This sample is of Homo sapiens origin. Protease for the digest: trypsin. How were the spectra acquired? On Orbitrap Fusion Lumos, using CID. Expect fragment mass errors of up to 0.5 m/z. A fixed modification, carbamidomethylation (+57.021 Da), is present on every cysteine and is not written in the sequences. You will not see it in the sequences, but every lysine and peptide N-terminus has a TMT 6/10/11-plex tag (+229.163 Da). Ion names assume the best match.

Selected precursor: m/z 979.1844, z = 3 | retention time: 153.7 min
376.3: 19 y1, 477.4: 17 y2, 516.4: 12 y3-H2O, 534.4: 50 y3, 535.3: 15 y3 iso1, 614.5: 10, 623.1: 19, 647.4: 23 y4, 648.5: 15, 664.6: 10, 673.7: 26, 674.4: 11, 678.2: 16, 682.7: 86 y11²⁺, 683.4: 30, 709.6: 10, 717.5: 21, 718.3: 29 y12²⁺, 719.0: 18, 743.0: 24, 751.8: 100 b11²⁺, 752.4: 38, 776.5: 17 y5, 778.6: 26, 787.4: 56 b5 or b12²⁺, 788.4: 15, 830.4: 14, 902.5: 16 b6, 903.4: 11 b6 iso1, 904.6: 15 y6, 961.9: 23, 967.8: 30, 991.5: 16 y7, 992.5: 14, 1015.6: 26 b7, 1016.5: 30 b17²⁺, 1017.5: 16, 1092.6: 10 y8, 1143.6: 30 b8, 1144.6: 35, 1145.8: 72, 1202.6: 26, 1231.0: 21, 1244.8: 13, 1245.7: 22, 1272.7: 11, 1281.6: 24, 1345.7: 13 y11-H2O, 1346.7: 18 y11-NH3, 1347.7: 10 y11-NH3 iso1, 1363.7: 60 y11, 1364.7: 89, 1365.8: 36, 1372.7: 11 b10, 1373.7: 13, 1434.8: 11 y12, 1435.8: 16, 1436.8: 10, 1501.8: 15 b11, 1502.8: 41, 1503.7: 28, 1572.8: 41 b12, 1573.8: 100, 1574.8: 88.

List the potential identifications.
LLAEMDIQTQEAPSSTSQELGTK 99%

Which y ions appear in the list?
y1, y2, y3, y4, y5, y6, y7, y8, y11 and y12.

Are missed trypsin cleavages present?
Missed cleavages: none.

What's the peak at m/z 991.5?
You are looking at y7 at m/z 991.5, which corresponds to the last 7 residues (SQELGTK), charge 1+.

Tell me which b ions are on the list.
b6, b7, b8, b10, b11, b12 and b17.